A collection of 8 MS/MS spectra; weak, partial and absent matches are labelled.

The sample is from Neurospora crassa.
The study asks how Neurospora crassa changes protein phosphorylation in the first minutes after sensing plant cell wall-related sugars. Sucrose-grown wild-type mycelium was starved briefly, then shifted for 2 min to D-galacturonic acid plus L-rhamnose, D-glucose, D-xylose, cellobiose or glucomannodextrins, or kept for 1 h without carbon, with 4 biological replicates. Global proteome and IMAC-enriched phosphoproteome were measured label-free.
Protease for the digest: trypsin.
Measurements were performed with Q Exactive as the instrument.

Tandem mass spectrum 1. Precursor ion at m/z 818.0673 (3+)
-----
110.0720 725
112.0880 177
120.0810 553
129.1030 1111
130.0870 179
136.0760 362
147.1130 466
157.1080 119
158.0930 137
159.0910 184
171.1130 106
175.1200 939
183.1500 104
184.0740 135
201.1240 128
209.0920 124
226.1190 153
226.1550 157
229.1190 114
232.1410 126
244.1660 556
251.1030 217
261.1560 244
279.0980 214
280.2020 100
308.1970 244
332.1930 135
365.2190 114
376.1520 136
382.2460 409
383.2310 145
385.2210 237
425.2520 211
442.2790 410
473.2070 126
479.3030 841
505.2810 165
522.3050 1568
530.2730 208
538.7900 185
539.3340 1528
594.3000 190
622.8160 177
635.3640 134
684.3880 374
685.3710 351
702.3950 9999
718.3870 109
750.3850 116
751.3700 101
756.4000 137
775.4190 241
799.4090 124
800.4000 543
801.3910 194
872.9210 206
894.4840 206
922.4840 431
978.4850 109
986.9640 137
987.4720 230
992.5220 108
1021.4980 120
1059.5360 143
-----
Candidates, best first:
#1 RLDYGIGFHQGWAQDIDFANK with an M+1 precursor - 99%
Protein's organism: Neurospora crassa
Matched peaks: 110.07 Imm-H | 112.09 Imm-R-NH3 | 120.08 Imm-F | 129.10 y1-H2O+ | 130.09 y1-NH3+ | 136.08 Imm-Y | 147.11 y1+ | 159.09 Imm-W | 261.16 y2+ | 332.19 y3+ | 385.22 b3+ | 530.27 b9++ | 622.82 b11++ | 718.39 b6+ | 751.37 b13++ | 775.42 b7+ | 872.92 b15++ | 894.48 a8+ | 922.48 b8+ | 986.96 b17++ | 987.47 b17++ 13C | 1021.50 y9+ | 1059.54 b9+

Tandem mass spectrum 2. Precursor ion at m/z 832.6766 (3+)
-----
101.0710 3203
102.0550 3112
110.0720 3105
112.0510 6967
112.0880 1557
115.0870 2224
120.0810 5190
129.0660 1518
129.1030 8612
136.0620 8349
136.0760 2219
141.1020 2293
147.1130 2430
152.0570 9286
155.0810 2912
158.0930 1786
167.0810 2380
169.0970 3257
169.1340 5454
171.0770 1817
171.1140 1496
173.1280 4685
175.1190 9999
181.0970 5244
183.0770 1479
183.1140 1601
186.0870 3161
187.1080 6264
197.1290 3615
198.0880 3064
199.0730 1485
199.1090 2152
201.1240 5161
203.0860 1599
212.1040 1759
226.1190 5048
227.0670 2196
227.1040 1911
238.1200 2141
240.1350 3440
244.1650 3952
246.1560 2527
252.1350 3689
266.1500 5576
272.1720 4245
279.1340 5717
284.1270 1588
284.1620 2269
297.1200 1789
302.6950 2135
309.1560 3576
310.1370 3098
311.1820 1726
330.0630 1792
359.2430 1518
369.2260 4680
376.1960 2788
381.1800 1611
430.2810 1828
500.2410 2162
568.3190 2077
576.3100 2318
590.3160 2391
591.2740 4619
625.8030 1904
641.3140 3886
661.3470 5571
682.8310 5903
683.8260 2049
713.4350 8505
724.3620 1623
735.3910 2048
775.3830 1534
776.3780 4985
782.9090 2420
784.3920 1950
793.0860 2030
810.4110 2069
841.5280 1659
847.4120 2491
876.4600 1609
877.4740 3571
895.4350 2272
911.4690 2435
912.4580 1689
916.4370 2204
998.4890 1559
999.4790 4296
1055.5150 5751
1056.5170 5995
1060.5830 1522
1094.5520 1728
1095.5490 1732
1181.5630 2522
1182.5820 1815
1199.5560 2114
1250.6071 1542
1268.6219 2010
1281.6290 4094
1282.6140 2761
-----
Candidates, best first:
#1 GSANGEDISTVPT[Phospho]ATS[Phospho]ADAC[Carbamidomethyl]ALAR with an M+1 precursor - 25%
#2 GSANGEDISTVPTAT[Phospho]S[Phospho]ADAC[Carbamidomethyl]ALAR with an M+1 precursor - 20%
#3 GSANGEDIST[Phospho]VPTATS[Phospho]ADAC[Carbamidomethyl]ALAR with an M+1 precursor - 15%
#4 GSANGEDIS[Phospho]TVPTATS[Phospho]ADAC[Carbamidomethyl]ALAR with an M+1 precursor - 10%
Localization is not certain.
Matched peaks, taking the likeliest candidate: 102.06 Imm-E | 112.09 Imm-R-NH3 | 158.09 y1-NH3+ | 175.12 y1+ | 198.09 b3-H2O+ | 246.16 y2+ | 359.24 y3+ | 430.28 y4+ | 590.32 y5+ | 661.35 y6+ | 776.38 y7+ | 847.41 y8+ | 916.44 y9-H3PO4+ | 1282.61 b14-H3PO4+

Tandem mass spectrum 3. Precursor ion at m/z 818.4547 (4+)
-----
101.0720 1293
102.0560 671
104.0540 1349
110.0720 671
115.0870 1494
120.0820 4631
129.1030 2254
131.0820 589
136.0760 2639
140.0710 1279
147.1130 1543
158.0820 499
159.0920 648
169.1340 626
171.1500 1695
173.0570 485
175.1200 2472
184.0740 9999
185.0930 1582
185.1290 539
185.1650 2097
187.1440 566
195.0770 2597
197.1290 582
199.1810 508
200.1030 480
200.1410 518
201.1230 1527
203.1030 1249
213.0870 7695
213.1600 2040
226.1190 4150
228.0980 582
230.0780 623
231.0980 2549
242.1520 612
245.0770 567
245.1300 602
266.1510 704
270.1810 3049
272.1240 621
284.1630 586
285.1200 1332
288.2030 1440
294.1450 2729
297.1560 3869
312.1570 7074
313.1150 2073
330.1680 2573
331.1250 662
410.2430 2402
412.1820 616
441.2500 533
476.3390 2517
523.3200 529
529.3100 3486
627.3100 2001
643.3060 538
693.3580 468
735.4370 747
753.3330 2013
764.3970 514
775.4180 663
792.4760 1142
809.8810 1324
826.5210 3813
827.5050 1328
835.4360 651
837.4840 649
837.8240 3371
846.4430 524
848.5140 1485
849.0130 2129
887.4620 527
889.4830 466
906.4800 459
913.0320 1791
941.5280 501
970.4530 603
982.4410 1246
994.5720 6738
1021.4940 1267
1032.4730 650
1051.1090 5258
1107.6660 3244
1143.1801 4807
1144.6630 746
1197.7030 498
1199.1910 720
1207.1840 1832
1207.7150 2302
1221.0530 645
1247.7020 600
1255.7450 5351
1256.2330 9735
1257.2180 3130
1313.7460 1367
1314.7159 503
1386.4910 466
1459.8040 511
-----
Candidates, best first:
#1 ETVVGDGTPQALIYELLRPFKDALLPVGTR with an M+2 precursor - 90%
#2 ETVVGDGTPQ[Deamidated]ALIYELLRPFKDALLPVGTR with an M+1 precursor - 5%
Either deamidation, or the instrument picked a heavier isotope.
Protein's organism: Neurospora crassa
Matched peaks, taking the likeliest candidate: 101.07 Imm-Q | 102.06 a1+ | 120.08 Imm-F | 136.08 Imm-Y | 169.13 int PV-CO | 173.06 int GD | 175.12 y1+ | 185.13 int AL | 197.13 int PV | 200.10 int QA | 201.12 int TV | 203.10 a2+ | 213.09 b2-H2O+ | 226.12 int PQ | 230.08 int GDG | 231.10 b2+ | 245.13 int PF | 272.12 int VGD | 297.16 int PQA | 312.16 b3-H2O+ | 330.17 b3+ | 331.13 int GDGT | 410.24 int PQAL | 529.31 y5+ | 735.44 y13++ | 826.52 y8+ | 837.48 y22+++ | 837.82 y22+++ 13C | 848.51 y15++ | 849.01 y15++ 13C | 913.03 y16++ | 941.53 y9+ | 994.57 y17++ | 1051.11 y18++ | 1107.67 y19++ | 1143.18 y20++ | 1207.18 y21++ | 1255.75 y22++ | 1313.75 y12+ | 1459.80 b27-H2O++

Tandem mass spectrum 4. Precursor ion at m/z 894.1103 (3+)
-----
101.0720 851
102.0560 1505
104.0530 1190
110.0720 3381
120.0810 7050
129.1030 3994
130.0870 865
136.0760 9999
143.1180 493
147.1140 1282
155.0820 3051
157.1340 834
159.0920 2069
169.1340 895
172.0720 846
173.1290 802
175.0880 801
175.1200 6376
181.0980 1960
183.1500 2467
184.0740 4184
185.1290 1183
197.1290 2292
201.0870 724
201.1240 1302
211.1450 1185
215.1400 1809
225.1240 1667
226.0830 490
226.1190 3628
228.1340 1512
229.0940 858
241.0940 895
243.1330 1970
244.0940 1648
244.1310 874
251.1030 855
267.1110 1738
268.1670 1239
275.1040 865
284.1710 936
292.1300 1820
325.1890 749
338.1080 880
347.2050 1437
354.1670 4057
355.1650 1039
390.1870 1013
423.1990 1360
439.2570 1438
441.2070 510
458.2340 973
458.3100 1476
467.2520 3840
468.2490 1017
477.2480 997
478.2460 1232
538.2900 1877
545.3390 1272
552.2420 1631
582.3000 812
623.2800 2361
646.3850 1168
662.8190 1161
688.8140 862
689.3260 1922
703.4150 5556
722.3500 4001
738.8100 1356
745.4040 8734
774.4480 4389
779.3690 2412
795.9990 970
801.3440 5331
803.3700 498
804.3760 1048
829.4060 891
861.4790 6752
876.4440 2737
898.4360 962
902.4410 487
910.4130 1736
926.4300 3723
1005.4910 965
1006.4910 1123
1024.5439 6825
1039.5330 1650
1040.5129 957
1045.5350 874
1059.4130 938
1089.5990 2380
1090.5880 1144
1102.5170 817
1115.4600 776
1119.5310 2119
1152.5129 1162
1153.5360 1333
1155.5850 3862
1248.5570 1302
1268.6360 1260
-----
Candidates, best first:
#1 HEGVEAVGFLNNGSLMYSAGTSGLLR with an M+1 precursor - 80%
#2 HEGVEAVGFLNN[Deamidated]GSLMYSAGTSGLLR - 15%
Either deamidation, or the instrument picked a heavier isotope.
Protein's organism: Neurospora crassa
Matched peaks, taking the likeliest candidate: 102.06 Imm-E | 104.05 Imm-M | 110.07 Imm-H | 120.08 Imm-F | 136.08 Imm-Y | 172.07 int NG | 173.13 int SL-CO | 175.12 y1+ | 201.09 int EA | 201.12 int SL | 228.13 int LN | 229.09 int NN | 251.10 int YS | 267.11 b2+ | 390.19 b8++ | 423.20 b4+ | 458.31 y4+ | 545.34 y5+ | 552.24 b5+ | 623.28 b6+ | 646.39 y6+ | 662.82 b13++ | 703.42 y7+ | 722.35 b7+ | 774.45 y8+ | 779.37 b8+ | 861.48 y9+ | 926.43 b9+ | 1024.54 y10+ | 1039.53 b10+ | 1102.52 b22-H2O++ | 1155.59 y11+

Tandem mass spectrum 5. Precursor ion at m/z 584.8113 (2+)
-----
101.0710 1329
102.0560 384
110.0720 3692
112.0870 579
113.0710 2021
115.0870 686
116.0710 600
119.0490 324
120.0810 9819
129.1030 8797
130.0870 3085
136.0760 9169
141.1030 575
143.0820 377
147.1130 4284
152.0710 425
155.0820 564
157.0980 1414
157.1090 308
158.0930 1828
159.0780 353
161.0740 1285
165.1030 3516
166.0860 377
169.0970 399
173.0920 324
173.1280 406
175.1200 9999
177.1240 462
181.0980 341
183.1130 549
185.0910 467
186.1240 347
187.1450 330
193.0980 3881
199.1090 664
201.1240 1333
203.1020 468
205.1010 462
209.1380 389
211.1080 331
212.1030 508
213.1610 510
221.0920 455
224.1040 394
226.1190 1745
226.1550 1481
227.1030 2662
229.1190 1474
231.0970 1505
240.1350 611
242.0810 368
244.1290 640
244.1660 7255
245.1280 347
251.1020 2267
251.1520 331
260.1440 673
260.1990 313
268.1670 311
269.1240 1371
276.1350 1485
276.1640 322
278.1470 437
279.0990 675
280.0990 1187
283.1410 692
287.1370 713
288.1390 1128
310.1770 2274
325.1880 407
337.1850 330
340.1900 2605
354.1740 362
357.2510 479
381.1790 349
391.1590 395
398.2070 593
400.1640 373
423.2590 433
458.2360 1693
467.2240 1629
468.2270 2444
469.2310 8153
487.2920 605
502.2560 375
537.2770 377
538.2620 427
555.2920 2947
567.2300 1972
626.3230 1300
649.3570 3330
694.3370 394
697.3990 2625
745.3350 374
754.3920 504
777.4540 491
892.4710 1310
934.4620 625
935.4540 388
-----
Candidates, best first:
#1 FQDKPEIYK with an M+1 precursor - 65%
Matched peaks: 101.07 Imm-Q | 102.06 Imm-E | 120.08 Imm-F | 129.10 y1-H2O+ | 130.09 y1-NH3+ | 136.08 Imm-Y | 147.11 y1+ | 276.14 b2+ | 310.18 y2+ | 340.19 int PEI | 391.16 b3+ | 423.26 y3+ | 649.36 y5+ | 777.45 y6+ | 892.47 y7+

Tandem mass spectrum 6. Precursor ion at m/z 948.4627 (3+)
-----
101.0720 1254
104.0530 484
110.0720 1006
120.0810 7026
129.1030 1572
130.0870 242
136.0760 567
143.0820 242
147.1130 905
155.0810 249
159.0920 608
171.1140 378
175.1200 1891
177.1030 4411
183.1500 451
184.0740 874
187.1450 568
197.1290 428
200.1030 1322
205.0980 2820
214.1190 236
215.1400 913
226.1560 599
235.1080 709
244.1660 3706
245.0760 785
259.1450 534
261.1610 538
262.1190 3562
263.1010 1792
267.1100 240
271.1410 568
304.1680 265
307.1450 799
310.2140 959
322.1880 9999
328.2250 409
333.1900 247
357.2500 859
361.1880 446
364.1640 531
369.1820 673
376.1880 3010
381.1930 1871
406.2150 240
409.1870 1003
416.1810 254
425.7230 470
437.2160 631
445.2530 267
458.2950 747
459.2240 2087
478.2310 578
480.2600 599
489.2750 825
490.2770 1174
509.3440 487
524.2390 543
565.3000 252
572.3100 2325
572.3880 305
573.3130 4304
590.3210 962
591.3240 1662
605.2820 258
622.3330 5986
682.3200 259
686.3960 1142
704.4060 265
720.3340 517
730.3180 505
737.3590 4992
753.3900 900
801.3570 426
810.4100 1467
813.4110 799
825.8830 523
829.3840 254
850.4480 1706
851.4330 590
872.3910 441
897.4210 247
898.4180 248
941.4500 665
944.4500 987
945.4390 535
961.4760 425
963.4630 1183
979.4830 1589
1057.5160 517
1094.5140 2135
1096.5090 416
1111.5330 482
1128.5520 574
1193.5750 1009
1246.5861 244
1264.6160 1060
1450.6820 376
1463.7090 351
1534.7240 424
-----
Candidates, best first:
#1 GFGFVNFTTHEAAAQAVDELN[Deamidated]GKDFR with an M+1 precursor - 55%
Matched peaks: 101.07 Imm-Q | 110.07 Imm-H | 120.08 Imm-F | 143.08 int AA | 171.11 int AV | 175.12 y1+ | 177.10 a2+ | 200.10 int AQ | 205.10 b2+ | 214.12 int VN | 235.11 int DF-CO | 245.08 int DE | 262.12 b3+ | 263.10 int DF | 267.11 int HE | 271.14 int AAQ | 304.17 int GFV | 322.19 y2+ | 361.19 int FVN | 369.18 y6++ | 381.19 a4+ | 409.19 b4+ | 416.18 int N[Deamidated]GKD | 425.72 y7++ | 437.22 y3+ | 565.30 y4+ | 605.28 b6-NH3+ | 622.33 y5+ | 720.33 y6-NH3+ | 737.36 y6+ | 850.45 y7+ | 961.48 y8-H2O+ | 979.48 y8+ | 1094.51 y9+ | 1193.58 y10+ | 1246.59 y11-H2O+ | 1264.62 y11+ | 1450.68 b14+ | 1463.71 y13+

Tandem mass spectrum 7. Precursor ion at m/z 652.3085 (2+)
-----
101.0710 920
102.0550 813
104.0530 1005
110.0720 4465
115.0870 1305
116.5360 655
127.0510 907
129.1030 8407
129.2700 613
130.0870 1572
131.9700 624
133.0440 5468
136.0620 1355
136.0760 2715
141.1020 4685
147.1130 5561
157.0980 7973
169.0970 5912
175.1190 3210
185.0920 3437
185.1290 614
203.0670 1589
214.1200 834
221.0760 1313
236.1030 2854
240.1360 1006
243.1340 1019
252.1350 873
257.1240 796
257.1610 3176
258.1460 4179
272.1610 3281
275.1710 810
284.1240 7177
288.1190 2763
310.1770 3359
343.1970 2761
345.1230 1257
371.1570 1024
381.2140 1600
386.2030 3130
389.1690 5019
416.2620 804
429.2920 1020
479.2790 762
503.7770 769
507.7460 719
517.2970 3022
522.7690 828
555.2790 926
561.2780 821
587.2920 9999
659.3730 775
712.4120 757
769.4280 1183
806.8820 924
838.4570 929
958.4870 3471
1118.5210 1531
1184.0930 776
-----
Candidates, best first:
#1 SPC[Carbamidomethyl]GGGQAALEQK with an M+1 precursor - 99%
Protein's organism: Neurospora crassa
Matched peaks: 101.07 Imm-Q | 102.06 Imm-E | 129.10 y1-H2O+ | 130.09 y1-NH3+ | 133.04 Imm-C(cam) | 147.11 y1+ | 157.10 a2+ | 185.09 b2+ | 257.12 int GQA | 257.16 y2-H2O+ | 258.15 y2-NH3+ | 275.17 y2+ | 345.12 b3+ | 386.20 y3-H2O+ | 517.30 y4+ | 659.37 y6+ | 769.43 y7-H2O+ | 958.49 y10+ | 1118.52 y11+

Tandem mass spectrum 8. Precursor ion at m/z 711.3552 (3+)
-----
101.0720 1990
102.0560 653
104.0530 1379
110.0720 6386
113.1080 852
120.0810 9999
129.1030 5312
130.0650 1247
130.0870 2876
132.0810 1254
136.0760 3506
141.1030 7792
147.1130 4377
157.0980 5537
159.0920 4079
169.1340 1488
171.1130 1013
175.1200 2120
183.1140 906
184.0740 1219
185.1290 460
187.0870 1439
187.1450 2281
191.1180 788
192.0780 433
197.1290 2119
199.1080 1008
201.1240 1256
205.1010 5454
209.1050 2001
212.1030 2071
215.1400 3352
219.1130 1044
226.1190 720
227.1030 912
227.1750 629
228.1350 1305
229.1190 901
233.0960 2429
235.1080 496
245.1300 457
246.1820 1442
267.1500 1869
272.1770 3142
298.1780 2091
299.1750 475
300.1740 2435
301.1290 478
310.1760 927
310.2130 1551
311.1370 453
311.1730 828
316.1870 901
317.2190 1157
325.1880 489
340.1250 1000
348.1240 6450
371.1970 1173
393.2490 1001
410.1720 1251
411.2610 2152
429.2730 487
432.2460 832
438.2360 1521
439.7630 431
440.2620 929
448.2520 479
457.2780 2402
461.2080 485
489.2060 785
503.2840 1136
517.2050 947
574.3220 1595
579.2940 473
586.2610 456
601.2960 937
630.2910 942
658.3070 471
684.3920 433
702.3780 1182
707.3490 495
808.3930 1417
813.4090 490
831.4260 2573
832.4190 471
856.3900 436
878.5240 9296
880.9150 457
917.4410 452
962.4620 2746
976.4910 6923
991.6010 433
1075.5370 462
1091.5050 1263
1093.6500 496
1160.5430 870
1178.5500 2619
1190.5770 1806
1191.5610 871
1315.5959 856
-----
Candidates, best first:
#1 IWAFINAHSDPATQMATTR with an M+1 precursor - 95%
Protein's organism: Neurospora crassa
Matched peaks: 101.07 Imm-Q | 104.05 Imm-M | 110.07 Imm-H | 120.08 Imm-F | 159.09 Imm-W | 175.12 y1+ | 272.18 a2+ | 300.17 b2+ | 340.13 int HSD | 448.25 y4+ | 579.29 y5+ | 658.31 y12++ | 707.35 y6+ | 808.39 y7+ | 880.92 y16++ | 976.49 y9+ | 1091.51 y10+ | 1160.54 y11-H2O+ | 1178.55 y11+ | 1315.60 y12+